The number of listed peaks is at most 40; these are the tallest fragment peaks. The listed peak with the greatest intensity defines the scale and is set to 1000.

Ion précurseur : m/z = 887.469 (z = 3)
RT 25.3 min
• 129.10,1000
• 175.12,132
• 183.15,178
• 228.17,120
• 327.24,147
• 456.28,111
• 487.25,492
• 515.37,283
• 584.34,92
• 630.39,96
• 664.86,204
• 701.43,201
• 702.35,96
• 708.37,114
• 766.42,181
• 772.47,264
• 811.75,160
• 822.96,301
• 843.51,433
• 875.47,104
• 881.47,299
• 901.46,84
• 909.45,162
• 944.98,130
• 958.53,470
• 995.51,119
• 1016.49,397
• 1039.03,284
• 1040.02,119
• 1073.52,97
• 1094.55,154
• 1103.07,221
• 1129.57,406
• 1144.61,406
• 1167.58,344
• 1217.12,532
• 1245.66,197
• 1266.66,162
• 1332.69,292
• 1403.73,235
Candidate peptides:
#1 KVVEQSTEDIKASTWDAAADKVIR: secure, 99%
PTMs: none
Calculated monoisotopic mass: 2659.3817 Da
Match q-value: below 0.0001
From protein: starch synthase (Amuc_1869, B2UN72)
Location: 401-424
Protein's organism: Akkermansia muciniphila
Assignments:
• 129.10,1000 [?]
• 175.12,132 [y1]
• 183.15,178 [?]
• 228.17,120 [b2]
• 327.24,147 [b3]
• 456.28,111 [b4]
• 487.25,492 [?]
• 515.37,283 [y4]
• 584.34,92 [b5]
• 630.39,96 [y5]
• 664.86,204 [b12^2+]
• 701.43,201 [y6]
• 702.35,96 [?]
• 708.37,114 [b13^2+]
• 766.42,181 [y14^2+]
• 772.47,264 [y7]
• 811.75,160 [y22^3+]
• 822.96,301 [y15^2+]
• 843.51,433 [y8]
• 875.47,104 [?]
• 881.47,299 [p-H2O^3+]
• 901.46,84 [b8]
• 909.45,162 [b16^2+]
• 944.98,130 [?]
• 958.53,470 [y9]
• 995.51,119 [y18^2+]
• 1016.49,397 [b9]
• 1039.03,284 [y19^2+]
• 1040.02,119 [?]
• 1073.52,97 [b20^2+]
• 1094.55,154 [y20-NH3^2+]
• 1103.07,221 [y20^2+]
• 1129.57,406 [b10]
• 1144.61,406 [y10]
• 1167.58,344 [y21^2+]
• 1217.12,532 [y22^2+]
• 1245.66,197 [y11]
• 1266.66,162 [y23^2+]
• 1332.69,292 [y12]
• 1403.73,235 [y13]

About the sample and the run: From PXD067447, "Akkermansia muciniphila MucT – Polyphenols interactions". The sample was prepared from Akkermansia muciniphila ATCC BAA-835. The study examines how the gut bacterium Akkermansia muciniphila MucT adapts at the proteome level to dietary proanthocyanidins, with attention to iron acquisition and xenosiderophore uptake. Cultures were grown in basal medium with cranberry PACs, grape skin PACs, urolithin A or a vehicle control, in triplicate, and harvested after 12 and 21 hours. Sample details: strain: MucT (ATCC BAA-835); material: cells; medium: basal medium; treatment: vehicle control; time: 21 h. The digestion used trypsin. The fragmentation method was HCD, and the measurements were made on Orbitrap Exploris 480.